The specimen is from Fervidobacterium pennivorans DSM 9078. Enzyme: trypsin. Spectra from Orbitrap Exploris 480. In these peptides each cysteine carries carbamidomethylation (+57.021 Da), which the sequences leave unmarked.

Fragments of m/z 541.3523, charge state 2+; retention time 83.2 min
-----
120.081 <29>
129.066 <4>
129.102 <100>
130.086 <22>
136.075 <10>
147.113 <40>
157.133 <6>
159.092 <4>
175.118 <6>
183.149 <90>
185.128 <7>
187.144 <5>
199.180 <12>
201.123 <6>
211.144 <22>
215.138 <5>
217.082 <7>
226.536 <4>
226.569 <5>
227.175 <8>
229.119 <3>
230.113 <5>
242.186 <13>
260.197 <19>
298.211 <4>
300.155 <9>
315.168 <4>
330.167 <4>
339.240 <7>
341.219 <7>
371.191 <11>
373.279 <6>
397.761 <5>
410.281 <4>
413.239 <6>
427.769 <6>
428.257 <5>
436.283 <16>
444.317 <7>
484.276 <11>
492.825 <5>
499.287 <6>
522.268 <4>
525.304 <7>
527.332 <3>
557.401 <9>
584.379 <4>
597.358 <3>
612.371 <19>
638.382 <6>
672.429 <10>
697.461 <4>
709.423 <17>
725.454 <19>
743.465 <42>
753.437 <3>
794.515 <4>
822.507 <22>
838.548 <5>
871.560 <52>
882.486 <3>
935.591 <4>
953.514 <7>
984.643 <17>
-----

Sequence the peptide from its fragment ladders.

The uncharged mass of the precursor at m/z 541.3523 (2+) is 1080.690 Da.

The y-ion series, read from the C-terminus, with a start of 19.018 (water plus a proton):
y1 147.113: +128.095 = K
y2 260.197: +113.084 = L/I
y3 373.279: +113.082 = L/I
y4 444.317: +71.038 = A
y5 557.401: +113.084 = L/I
y6 672.429: +115.028 = D
y7 743.465: +71.036 = A
y8 871.560: +128.095 = K
y9 984.643: +113.083 = L/I
Subtracting the last y ion from MH+: 97.05 = P

b ions: N-terminus first, starting mass one proton (1.007):
b2 211.144: +210.137 = a gap that fits L/I + P (order open)
b3 339.240: +128.096 = K
b ion 525.304: +186.064 = a gap that fits W, or A + D, or E + G (order open)
b ion 638.382: +113.078 = L/I
b ion 709.423: +71.041 = A
b ion 822.507: +113.084 = L/I
b ion 935.591: +113.084 = L/I
From the last b ion up to MH+ less water: 128.10 = K

With a calculated mass of 1080.691 Da, PLKADIALIK is the matched peptide. Caveat: nothing in these steps tells L from I.

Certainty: secure, 99%
What each peak is: y1 (147.11), y2 (260.20), y3 (373.28), y4 (444.32), y5 (557.40), y6 (672.43), y7 (743.47), y8 (871.56), y8^2 (436.28), y9 (984.64), y9^2 (492.83), b2 (211.14), b3 (339.24), b5 (525.30), b6 (638.38), b7 (709.42), b8 (822.51), b9 (935.59), y1-H2O (129.10), y1-NH3 (130.09), y2-H2O (242.19), y7-H2O (725.45), y8-NH3^2 (427.77), a2 (183.15), a8 (794.52), IA-CO internal (157.13), IA internal (185.13), LI-CO internal (199.18), DI-CO internal (201.12), LI internal (227.18), DI internal (229.12), IAL internal (298.21), ADI internal (300.16), KAD internal (315.17), ADIA internal (371.19), DIAL internal (413.24)